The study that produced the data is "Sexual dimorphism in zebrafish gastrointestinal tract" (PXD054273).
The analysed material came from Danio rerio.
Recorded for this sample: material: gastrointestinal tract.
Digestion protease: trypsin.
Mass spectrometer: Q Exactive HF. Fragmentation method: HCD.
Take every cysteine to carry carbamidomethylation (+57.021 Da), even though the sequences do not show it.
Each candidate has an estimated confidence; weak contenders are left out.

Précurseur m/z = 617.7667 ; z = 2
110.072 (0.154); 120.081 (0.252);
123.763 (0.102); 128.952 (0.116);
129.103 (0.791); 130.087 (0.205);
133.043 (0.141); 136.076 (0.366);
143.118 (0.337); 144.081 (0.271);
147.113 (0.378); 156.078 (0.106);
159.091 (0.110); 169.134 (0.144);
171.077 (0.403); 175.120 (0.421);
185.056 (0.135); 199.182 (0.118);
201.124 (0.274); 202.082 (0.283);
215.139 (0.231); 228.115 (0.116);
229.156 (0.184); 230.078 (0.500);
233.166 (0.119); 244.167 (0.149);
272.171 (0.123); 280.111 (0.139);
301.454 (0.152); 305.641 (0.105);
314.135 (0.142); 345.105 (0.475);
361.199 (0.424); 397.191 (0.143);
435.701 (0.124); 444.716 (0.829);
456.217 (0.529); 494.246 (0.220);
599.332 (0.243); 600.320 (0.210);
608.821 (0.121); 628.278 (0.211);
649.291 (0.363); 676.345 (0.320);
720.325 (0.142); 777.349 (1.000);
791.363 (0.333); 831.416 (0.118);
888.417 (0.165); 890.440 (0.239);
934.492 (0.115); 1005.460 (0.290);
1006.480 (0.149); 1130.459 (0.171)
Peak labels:
- y1, 175.120
- y5, 649.291
- y6, 720.325
- y7, 777.349
- y8, 890.440
- y9, 1005.460
- b2, 230.078
- b3, 345.105
- a2, 202.082
- imm. C(cam), 133.043
- imm. W, 159.091
Shortlist: {"NDDIGAGCWAR": "firm, 99%"}
Chemical formula: C50H75N17O18S
Precursor error: -0.7 ppm
Bonds covered: 6 of 10
Protein: Galactocerebrosidase (galc, Q5SNX7)
Measured neutral mass: 1233.519 Da
Peptide ends: one end was not made by the enzyme
Order not shown by the fragments: N1-D2, G7-A10